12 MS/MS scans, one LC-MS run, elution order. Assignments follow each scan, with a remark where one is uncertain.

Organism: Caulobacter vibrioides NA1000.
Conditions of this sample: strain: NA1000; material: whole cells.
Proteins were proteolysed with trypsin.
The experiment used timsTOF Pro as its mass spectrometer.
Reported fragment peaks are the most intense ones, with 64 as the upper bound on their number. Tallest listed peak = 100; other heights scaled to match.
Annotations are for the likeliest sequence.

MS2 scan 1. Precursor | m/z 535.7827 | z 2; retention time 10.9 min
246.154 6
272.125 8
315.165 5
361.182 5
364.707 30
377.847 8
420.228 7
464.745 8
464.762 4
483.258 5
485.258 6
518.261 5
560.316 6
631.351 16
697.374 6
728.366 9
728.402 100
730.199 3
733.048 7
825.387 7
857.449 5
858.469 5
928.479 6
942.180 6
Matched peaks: 246.154 = y2+, 272.125 = int AAE, 315.165 = int AKD, 361.182 = y3+, 364.707 = y7++, 420.228 = y8-H2O++, 464.745 = y9++, 483.258 = int PAAKD, 560.316 = y5+, 631.351 = y6+, 728.402 = y7+, 857.449 = y8+, 928.479 = y9+
First choice: AAAEPAAKDAR
Posterior probability: 0.99
Formula: C44H75N15O16 | Bonds covered: 7 of 10 | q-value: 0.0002 | Protein's organism: Caulobacter vibrioides

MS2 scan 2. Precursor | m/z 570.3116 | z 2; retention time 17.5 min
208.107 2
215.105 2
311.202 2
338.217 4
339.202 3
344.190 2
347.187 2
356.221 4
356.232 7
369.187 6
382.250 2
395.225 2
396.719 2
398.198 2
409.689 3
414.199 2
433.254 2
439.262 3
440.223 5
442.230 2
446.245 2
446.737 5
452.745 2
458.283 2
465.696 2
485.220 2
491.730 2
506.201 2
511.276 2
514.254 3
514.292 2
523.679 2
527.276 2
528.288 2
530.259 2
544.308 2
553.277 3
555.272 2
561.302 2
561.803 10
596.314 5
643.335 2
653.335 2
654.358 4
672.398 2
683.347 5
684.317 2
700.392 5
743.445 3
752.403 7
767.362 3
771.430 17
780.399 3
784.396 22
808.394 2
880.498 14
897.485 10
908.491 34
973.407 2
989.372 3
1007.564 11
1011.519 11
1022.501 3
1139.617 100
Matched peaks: 215.105 = y2-NH3+, 338.217 = b3-H2O+, 339.202 = b3-NH3+, 356.232 = b3+, 369.187 = y3+, 439.262 = b4-H2O+, 440.223 = y4+, 446.245 = b9-NH3++, 527.276 = b5-NH3+, 544.308 = b5+, 561.302 = prec-H2O++, 561.803 = prec-NH3++, 596.314 = y6+, 672.398 = a7+, 683.347 = y7+, 700.392 = b7+, 743.445 = a8+, 767.362 = y8-NH3+, 771.430 = b8+, 784.396 = y8+, 880.498 = a9+, 897.485 = y9+, 908.491 = b9+, 1007.564 = b10+, 1011.519 = y10+, 1139.617 = prec+
First choice: KNITSGVAHVN
Posterior probability: 0.99
Formula: C48H82N16O16 | Bonds covered: 9 of 10 | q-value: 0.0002 | Protein's organism: Caulobacter vibrioides

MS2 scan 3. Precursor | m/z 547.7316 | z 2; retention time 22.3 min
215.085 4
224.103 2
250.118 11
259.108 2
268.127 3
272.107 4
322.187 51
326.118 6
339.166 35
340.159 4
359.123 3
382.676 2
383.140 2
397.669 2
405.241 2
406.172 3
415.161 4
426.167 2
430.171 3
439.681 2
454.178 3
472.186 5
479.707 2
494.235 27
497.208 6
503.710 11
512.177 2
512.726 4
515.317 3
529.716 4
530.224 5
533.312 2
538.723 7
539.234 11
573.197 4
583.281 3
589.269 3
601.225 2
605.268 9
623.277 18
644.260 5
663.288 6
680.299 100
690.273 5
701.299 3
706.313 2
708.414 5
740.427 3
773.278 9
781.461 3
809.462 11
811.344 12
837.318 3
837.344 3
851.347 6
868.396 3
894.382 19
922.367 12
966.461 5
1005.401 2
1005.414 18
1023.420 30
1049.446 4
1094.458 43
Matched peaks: 215.085 = int T(-h2o)M, 272.107 = int T(-h2o)MG, 322.187 = y2+, 406.172 = y7++, 415.161 = b4+, 454.178 = b5-H2O+, 472.186 = b5+, 494.235 = y4+, 538.723 = prec-H2O++, 601.225 = b6+, 605.268 = y5-H2O+, 623.277 = y5+, 680.299 = y6+, 773.278 = b8+, 811.344 = y7+, 894.382 = y8+, 1005.414 = y9-H2O+, 1023.420 = y9+, 1094.458 = prec+
First choice: AET(-h2o)MGEGDFR
Posterior probability: 0.90
Formula: C45H67N13O17S | Bonds covered: 7 of 9 | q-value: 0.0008 | Protein's organism: Caulobacter vibrioides

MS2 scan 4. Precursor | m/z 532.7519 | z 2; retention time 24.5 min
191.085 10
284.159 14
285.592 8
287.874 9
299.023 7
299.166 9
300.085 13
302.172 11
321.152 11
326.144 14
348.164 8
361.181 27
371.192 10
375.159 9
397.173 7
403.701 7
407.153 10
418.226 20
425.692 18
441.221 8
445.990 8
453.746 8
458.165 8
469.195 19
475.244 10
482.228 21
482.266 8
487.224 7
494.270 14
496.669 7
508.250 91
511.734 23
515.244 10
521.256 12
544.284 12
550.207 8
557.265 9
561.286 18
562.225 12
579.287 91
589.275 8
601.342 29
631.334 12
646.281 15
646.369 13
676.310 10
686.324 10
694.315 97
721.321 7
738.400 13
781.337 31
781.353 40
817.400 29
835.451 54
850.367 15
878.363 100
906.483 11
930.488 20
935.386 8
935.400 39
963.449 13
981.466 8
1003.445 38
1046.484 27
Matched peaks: 284.159 = b3+, 361.181 = y3+, 371.192 = b4+, 425.692 = y8++, 482.228 = y9++, 508.250 = y4+, 557.265 = b6+, 561.286 = y5-H2O+, 579.287 = y5+, 676.310 = y6-H2O+, 686.324 = b7-H2O+, 694.315 = y6+, 781.353 = y7+, 850.367 = y8+, 963.449 = y9+
First choice: TLS(-h2o)SDAFEGR
Posterior probability: 0.80
Other candidates: TLSS(-h2o)DAFEGR (confidence 0.05)
Protein's organism: Caulobacter vibrioides

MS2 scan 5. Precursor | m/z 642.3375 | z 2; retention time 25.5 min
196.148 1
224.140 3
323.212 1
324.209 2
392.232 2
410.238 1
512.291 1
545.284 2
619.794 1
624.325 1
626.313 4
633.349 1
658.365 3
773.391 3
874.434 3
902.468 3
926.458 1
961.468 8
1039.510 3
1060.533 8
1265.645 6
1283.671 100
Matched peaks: none made
First choice: unassigned

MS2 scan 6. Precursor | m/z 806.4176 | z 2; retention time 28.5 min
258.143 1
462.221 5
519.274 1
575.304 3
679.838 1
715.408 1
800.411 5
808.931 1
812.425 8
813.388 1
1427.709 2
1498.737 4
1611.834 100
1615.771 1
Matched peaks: 258.143 = y2-H2O+, 462.221 = y4+, 519.274 = b10++, 575.304 = y5+, 800.411 = y7+, 812.425 = b8+, 1427.709 = y13+, 1498.737 = y14+, 1611.834 = prec+
First choice: LAAVEGRDPQIGEEK
Posterior probability: 0.90
Formula: C68H114N20O25 | Bonds covered: 5 of 14 | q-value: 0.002 | Protein's organism: Caulobacter vibrioides

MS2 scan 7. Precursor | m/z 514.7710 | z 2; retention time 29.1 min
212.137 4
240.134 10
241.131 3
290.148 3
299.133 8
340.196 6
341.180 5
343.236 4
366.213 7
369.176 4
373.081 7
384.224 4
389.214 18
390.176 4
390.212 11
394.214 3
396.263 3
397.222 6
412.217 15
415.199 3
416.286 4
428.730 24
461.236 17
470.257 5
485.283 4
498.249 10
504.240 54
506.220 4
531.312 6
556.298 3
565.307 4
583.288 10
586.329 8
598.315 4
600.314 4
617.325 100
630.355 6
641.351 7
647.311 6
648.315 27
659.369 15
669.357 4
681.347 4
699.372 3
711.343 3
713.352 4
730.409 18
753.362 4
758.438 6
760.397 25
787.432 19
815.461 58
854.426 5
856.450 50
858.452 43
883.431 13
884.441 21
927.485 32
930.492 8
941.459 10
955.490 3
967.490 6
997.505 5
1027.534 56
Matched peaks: 240.134 = int S(-h2o)GI, 290.148 = y2+, 299.133 = b4+, 384.224 = a5+, 389.214 = y3+, 394.214 = y7++, 412.217 = b5+, 428.730 = y8++, 504.240 = y4+, 617.325 = y5+, 730.409 = y6+, 787.432 = y7+, 854.426 = b9+, 856.450 = y8+, 927.485 = y9+
First choice: TAS(-h2o)GILDVDR
Posterior probability: 0.90
Formula: C43H73N13O16 | Bonds covered: 9 of 9 | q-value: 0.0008 | Protein's organism: Caulobacter vibrioides

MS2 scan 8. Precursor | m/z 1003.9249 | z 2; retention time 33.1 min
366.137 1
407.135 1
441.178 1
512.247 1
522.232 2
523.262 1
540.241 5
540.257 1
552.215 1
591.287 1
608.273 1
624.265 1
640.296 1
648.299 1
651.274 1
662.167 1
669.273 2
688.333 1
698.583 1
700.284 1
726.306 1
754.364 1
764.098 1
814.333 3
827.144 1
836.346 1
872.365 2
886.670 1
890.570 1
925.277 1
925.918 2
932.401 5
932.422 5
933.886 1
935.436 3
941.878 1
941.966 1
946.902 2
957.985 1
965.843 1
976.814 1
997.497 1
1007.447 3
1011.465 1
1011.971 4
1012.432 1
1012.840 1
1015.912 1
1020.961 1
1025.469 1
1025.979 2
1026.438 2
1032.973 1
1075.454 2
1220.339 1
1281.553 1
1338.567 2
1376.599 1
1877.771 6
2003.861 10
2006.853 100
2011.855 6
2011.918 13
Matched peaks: 441.178 = b6+, 512.247 = a7+, 522.232 = b7-H2O+, 540.241 = b7+, 591.287 = y5+, 651.274 = b8-H2O+, 669.273 = b8+, 726.306 = b9+, 932.422 = y8+, 946.902 = y18++, 1281.553 = y11+, 1338.567 = y12+, 2006.853 = prec+
First choice: GGGGPDVEGSFDPDQ(deam)TMSPR
Posterior probability: 0.85
Formula: C82H123N23O34S | Bonds covered: 7 of 19 | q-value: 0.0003 | Protein's organism: Caulobacter vibrioides

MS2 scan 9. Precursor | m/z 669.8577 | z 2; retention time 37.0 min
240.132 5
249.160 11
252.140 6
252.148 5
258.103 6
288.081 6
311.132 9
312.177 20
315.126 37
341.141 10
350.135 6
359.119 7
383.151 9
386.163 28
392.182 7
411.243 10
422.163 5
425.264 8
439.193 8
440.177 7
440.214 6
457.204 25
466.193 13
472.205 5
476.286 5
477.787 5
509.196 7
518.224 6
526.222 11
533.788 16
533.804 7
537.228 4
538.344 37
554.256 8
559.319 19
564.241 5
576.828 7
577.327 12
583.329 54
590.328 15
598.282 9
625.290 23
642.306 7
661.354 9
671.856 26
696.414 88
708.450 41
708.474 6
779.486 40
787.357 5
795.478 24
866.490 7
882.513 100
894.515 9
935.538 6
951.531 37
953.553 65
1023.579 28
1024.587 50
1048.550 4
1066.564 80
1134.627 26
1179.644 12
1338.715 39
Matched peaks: 312.177 = y2+, 315.126 = b3+, 386.163 = b4+, 411.243 = y3+, 439.193 = b5-H2O+, 440.177 = b5-NH3+, 457.204 = b5+, 526.222 = b6-H2O+, 576.828 = y11++, 583.329 = y5+, 625.290 = b7-H2O+, 661.354 = prec-NH3++, 696.414 = y6+, 795.478 = y7+, 882.513 = y8+, 935.538 = y9-H2O+, 953.553 = y9+, 1024.587 = y10+, 1134.627 = y11-H2O+, 1338.715 = prec+
First choice: GEQAASVLATVHR
Posterior probability: 0.99
Formula: C56H95N19O19 | Bonds covered: 9 of 12 | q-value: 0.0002 | Protein's organism: Caulobacter vibrioides

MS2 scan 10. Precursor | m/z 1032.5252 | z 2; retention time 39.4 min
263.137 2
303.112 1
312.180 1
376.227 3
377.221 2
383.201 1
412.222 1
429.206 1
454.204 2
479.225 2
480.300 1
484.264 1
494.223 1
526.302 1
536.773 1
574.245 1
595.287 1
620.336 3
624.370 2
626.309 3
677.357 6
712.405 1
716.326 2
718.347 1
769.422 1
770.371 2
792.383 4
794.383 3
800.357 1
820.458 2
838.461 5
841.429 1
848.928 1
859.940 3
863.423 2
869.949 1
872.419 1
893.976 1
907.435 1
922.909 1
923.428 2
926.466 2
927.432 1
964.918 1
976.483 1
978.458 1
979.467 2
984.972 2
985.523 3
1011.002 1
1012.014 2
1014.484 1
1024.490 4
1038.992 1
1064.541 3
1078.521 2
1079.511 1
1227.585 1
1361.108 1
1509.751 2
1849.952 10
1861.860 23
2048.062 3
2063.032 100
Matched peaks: 484.264 = b9-H2O++, 620.336 = y6+, 626.309 = b6+, 677.357 = y7+, 792.383 = y8+, 820.458 = b8-H2O+, 838.461 = b8+, 841.429 = y15++, 978.458 = y9+, 985.523 = b9+, 1079.511 = y10+, 1849.952 = y17+
First choice: VDPAKDLVFTWN(deam)GTTSGVR
Posterior probability: 0.99
Formula: C92H142N24O30 | Bonds covered: 9 of 18 | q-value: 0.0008 | Protein's organism: Caulobacter vibrioides

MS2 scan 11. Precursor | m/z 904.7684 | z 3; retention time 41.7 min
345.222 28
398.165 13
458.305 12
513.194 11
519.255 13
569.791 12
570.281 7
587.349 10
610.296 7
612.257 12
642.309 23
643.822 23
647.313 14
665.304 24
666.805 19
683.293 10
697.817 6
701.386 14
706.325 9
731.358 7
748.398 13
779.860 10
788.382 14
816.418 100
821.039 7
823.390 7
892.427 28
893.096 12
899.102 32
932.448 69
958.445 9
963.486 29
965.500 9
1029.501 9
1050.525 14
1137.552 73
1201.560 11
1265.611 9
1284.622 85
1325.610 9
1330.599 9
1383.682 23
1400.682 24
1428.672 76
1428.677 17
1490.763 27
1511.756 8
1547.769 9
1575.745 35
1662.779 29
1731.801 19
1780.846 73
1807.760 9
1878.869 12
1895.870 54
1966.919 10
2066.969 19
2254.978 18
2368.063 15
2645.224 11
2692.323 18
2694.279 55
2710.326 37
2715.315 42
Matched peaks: 345.222 = y3+, 398.165 = int PN(deam)GQ, 458.305 = y4+, 519.255 = b4+, 587.349 = y5+, 647.313 = b5+, 665.304 = b12++, 701.386 = y6+, 706.325 = b13-NH3++, 779.860 = b14-NH3++, 788.382 = b14++, 816.418 = y7+, 823.390 = b15-NH3++, 899.102 = prec-NH3+++, 932.448 = b8+, 963.486 = y8+, 1029.501 = b9+, 1050.525 = y9+, 1137.552 = y10+, 1201.560 = b11+, 1284.622 = y11+, 1383.682 = y12+, 1400.682 = a13+, 1428.677 = b13+, 1511.756 = y13+, 1575.745 = b14+, 1662.779 = b15+, 1731.801 = b16-H2O+, 1780.846 = y16+, 1878.869 = b17-H2O+, 1895.870 = y17+, 1966.919 = y18+, 2254.978 = b20+, 2368.063 = b21+
First choice: KDQFQVADPN(deam)GQVFSSFDNEIGLR
Posterior probability: 0.95
Formula: C119H178N32O41 | Bonds covered: 17 of 23 | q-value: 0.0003 | Protein's organism: Caulobacter vibrioides

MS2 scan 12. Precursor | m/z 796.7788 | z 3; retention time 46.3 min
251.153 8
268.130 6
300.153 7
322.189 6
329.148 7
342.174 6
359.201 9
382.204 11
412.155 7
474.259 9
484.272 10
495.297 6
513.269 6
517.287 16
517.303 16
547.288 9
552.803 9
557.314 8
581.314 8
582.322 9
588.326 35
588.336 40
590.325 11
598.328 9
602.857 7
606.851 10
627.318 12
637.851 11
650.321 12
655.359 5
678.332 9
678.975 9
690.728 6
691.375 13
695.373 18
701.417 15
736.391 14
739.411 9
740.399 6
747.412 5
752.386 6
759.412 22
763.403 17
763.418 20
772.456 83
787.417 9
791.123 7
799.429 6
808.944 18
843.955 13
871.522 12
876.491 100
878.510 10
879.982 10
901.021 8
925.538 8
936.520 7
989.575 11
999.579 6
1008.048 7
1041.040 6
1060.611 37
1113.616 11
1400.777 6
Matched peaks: 251.153 = b2+, 300.153 = int IAD, 322.189 = b3+, 342.174 = int VNQ, 382.204 = b8++, 495.297 = b10++, 517.303 = y5+, 557.314 = y11++, 588.326 = b12++, 588.336 = y6+, 598.328 = y12-NH3++, 606.851 = y12++, 637.851 = b13++, 650.321 = b7+, 655.359 = y13-H2O++, 691.375 = y14-NH3++, 701.417 = y7+, 747.412 = y15-H2O++, 763.403 = b8+, 772.456 = y8+, 799.429 = b16-H2O++, 843.955 = b17++, 871.522 = y9+, 876.491 = b9+, 989.575 = b10+, 999.579 = y10+, 1060.611 = b11+, 1113.616 = y11+
First choice: LHAAGAELIIADVNQVALAEVAAK with an M+1 precursor
Posterior probability: 0.40
Other candidates: LHAAGAELIIADVN(deam)QVALAEVAAK (confidence 0.40)